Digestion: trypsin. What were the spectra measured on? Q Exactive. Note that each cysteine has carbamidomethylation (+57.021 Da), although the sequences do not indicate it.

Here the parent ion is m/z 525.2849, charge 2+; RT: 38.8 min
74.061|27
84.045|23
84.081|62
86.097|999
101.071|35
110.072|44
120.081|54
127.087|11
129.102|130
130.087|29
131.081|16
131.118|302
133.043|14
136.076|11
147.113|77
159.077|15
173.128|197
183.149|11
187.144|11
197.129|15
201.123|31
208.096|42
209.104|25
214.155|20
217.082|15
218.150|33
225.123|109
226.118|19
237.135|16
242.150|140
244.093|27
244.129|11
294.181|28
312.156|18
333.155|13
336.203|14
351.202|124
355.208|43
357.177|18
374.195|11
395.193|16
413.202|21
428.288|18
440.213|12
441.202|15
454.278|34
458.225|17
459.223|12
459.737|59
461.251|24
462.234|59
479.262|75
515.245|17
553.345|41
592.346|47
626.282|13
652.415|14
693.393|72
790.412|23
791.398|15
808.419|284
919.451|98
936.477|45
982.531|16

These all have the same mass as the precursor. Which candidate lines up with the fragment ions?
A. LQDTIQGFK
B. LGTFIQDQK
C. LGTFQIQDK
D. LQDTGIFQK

Answer: A
Matching b and y ions: 11 for A, 2 for B, 2 for C and 9 for D.

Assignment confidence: very high
Annotation: {"y1": 147.113, "y2": 294.181, "y3": 351.202, "y4": 479.262, "y5": 592.346, "y6": 693.393, "y7": 808.419, "y8": 936.477, "b2": 242.150, "b3": 357.177, "b4": 458.225, "y1-H2O": 129.102, "y1-NH3": 130.087, "y4-H2O": 461.251, "y4-NH3": 462.234, "y7-H2O": 790.412, "y7-NH3": 791.398, "y8-NH3": 919.451, "y8-H2O^2": 459.737, "b2-NH3": 225.123, "b4-H2O": 440.213, "b4-NH3": 441.202, "a2": 214.155, "internal DT": 217.082, "internal QD": 244.093, "internal QGF": 333.155, "immonium T": 74.061, "immonium Q-NH3": 84.045, "immonium K-NH3": 84.081, "immonium L/I": 86.097, "immonium Q": 101.071, "immonium F": 120.081}